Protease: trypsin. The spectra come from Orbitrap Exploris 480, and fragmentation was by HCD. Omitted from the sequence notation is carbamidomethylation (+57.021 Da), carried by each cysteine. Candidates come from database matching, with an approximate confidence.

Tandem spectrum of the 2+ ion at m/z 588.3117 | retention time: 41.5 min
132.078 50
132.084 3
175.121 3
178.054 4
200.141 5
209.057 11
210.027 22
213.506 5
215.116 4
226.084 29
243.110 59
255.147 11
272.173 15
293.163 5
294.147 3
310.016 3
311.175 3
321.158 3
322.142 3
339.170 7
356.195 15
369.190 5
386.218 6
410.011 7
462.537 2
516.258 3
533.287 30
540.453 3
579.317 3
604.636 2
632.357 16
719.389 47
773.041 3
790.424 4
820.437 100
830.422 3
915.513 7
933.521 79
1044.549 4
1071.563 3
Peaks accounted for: 175.12 y1, 272.17 y2, 386.22 y3, 533.29 y4, 632.36 y5, 719.39 y6, 820.44 y7, 933.52 y8, 243.11 b2, 356.20 b3, 255.15 y2-NH3, 369.19 y3-NH3, 516.26 y4-NH3, 915.51 y8-H2O, 1044.55 y9-NH3, 226.08 b2-NH3, 339.17 b3-NH3, 215.12 a2, 579.32 parent-H2O^2
Assignment: NQLTSVFNPR, firm, 99%
Molecular formula: C51H82N16O16; Calculated mass: 1174.6095 Da; Share of listed intensity explained: 75%; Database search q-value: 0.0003; Order not shown by the fragments: N1-Q2